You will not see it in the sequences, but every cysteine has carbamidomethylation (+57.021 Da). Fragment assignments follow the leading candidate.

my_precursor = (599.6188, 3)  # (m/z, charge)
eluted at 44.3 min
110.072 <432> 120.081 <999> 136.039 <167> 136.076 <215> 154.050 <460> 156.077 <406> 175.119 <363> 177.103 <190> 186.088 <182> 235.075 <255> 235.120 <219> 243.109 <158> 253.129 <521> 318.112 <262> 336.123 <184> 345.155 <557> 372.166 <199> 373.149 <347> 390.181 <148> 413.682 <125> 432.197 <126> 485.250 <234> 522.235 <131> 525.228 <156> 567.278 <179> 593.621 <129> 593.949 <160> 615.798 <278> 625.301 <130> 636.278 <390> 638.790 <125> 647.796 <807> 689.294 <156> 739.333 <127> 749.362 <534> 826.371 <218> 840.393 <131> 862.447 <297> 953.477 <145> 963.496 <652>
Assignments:
mz,ion
110.072,immonium H
120.081,immonium F
156.077,y1
186.088,b2
235.120,y2-H2O
243.109,b3
253.129,y2
318.112,internal STM(ox)-H2O
336.123,internal STM(ox)
345.155,y6++
372.166,b4-H2O
373.149,b4-NH3
390.181,b4
413.682,y7++
485.250,b5-H2O
593.621,parent-H2O+++
593.949,parent-NH3+++
615.798,y13-CH4SO++
638.790,y13-H2O++
647.796,y13++
689.294,y6
840.393,b10-H2O
953.477,b11-H2O
Proposed sequence: QGGFLPGGGSLHSTM(ox)TPH
Conf.: good, 90%
PTMs: oxidation on M15
Molecular formula: C77H117N23O25S
Calculated mass: 1795.8312 Da
Precursor mass error: +1.9 ppm
Matched intensity: 60%
Backbone bonds with an ion: 8 of 17
Observed mass: 1795.835 Da

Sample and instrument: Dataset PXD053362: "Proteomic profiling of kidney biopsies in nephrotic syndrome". Sample source (organism): Homo sapiens. Recorded for this sample: material: laser-microdissected kidney biopsy tissue (FFPE); clinical group: idiopathic nephrotic syndrome. Digested with trypsin. Run on Orbitrap Exploris 480, fragmented with HCD.